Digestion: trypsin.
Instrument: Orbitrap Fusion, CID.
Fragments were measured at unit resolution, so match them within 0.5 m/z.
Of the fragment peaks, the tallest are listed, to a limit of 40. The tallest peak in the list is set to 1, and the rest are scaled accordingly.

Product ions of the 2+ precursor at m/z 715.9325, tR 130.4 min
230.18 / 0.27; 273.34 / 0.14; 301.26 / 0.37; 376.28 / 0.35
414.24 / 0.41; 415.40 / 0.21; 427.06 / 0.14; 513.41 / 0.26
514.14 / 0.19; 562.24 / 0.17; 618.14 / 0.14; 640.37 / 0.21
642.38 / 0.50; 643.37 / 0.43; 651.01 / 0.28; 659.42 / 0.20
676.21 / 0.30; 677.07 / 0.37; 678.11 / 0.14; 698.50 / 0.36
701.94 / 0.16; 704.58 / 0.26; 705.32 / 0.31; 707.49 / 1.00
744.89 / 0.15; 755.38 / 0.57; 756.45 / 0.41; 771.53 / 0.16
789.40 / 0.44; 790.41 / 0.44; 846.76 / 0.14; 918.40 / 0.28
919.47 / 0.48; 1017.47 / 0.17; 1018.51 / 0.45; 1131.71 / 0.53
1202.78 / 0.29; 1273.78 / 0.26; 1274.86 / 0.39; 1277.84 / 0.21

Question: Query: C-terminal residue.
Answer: It is arginine (R).

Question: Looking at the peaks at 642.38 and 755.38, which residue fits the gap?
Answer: The separation is 113.00, consistent with leucine or isoleucine (L/I) at residue mass 113.08.

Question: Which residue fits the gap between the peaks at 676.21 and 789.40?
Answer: Spacing 113.19 -> leucine or isoleucine (L/I), residue mass 113.08.

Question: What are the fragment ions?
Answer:
y6: 676.21
y7: 789.40
y8: 918.40
y9: 1017.47
b1: 301.26
b2: 414.24
b3: 513.41
b4: 642.38
b5: 755.38
y5-NH3: 562.24
y6-NH3: 659.42
y7-H2O: 771.53
a1: 273.34

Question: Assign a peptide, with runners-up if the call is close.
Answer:
- [+229.1629]-ALVELPFSVAR (prob. 99%)

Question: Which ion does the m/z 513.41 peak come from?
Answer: The m/z 513.41 peak is b3, meaning the first 3 residues (ALV), charge 1+.

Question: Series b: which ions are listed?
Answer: b1, b2, b3, b4 and b5.

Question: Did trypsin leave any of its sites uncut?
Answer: No missed cleavages.